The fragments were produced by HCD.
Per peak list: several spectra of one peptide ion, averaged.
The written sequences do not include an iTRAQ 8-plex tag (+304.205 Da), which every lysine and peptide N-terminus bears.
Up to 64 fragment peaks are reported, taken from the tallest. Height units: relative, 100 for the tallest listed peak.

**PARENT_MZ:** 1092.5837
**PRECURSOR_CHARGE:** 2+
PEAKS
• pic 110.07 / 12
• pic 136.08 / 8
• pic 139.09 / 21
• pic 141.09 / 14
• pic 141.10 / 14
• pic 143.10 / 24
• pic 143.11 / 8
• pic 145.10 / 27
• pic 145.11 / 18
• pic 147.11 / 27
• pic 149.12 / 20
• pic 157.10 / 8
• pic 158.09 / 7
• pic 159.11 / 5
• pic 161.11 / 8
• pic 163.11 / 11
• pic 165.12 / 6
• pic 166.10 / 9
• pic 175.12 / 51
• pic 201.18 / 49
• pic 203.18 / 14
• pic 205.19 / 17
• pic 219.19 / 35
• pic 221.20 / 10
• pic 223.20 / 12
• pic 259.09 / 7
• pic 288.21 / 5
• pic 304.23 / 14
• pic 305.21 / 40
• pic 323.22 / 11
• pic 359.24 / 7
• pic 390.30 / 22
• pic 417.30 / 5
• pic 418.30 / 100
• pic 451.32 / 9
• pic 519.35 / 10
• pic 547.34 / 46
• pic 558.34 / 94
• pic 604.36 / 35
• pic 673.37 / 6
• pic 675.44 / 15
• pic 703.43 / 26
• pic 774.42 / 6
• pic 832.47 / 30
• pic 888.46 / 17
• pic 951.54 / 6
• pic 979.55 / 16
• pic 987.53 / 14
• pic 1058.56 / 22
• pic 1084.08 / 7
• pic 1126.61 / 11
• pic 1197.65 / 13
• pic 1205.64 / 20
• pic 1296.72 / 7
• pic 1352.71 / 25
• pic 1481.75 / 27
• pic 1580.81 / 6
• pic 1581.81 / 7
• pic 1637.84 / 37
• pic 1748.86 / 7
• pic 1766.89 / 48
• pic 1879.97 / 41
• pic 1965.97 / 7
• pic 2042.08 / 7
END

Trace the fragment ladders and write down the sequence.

The precursor's neutral mass is 2183.153 Da, given m/z 1092.5837 and charge 2+.

y ions: C-terminus first, starting mass water plus a proton (19.018):
y1 175.12: +156.10 = R
y2 288.21: +113.09 = L/I
y3 359.24: +71.03 = A
y5 558.34: +199.10 = a gap (could be A + Q, in either order)
y6 673.37: +115.03 = D
y7 774.42: +101.05 = T
y8 888.46: +114.04 = N
y9 987.53: +99.07 = V
y10 1058.56: +71.03 = A
y11 1205.64: +147.08 = F
y12 1352.71: +147.07 = F
y13 1481.75: +129.04 = E
y14 1580.81: +99.06 = V
y15 1637.84: +57.03 = G
y16 1766.89: +129.05 = E
From the last y ion to the intact peptide (MH+): 417.27 = L/I with the terminal +304.21

From the N-terminus, the b series, with one proton (1.007) as its origin:
b1 418.30: +417.29 = L/I with the terminal +304.21
b2 547.34: +129.04 = E
b3 604.36: +57.02 = G
b4 703.43: +99.07 = V
b5 832.47: +129.04 = E
b6 979.55: +147.08 = F
b7 1126.61: +147.06 = F
b8 1197.65: +71.04 = A
b9 1296.72: +99.07 = V

These steps get as far as LEGVEFFAVNTD<gap 199.10>ALR, leaving the gaps open. Leu and Ile weigh the same, so both are written L.

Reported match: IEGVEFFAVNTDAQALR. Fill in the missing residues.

- AQ: calculated 199.096, observed 199.10
Calculated mass 2183.153 Da; observed 2183.153 Da.

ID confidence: 99%
Assigned peaks: 157.10 internal GV | 158.09 y1-NH3 | 175.12 y1 | 288.21 y2 | 305.21 cleaved tag | 359.24 y3 | 390.30 a1 | 418.30 b1 | 519.35 a2 | 547.34 b2 | 558.34 y5 | 604.36 b3 | 673.37 y6 | 675.44 a4 | 703.43 b4 | 774.42 y7 | 832.47 b5 | 888.46 y8 | 951.54 a6 | 979.55 b6 | 987.53 y9 | 1058.56 y10 | 1084.08 prec-NH3^2+ | 1126.61 b7 | 1197.65 b8 | 1205.64 y11 | 1296.72 b9 | 1352.71 y12 | 1481.75 y13 | 1580.81 y14 | 1581.81 y14 iso1 | 1637.84 y15 | 1748.86 y16-H2O | 1766.89 y16 | 1879.97 b15-NH3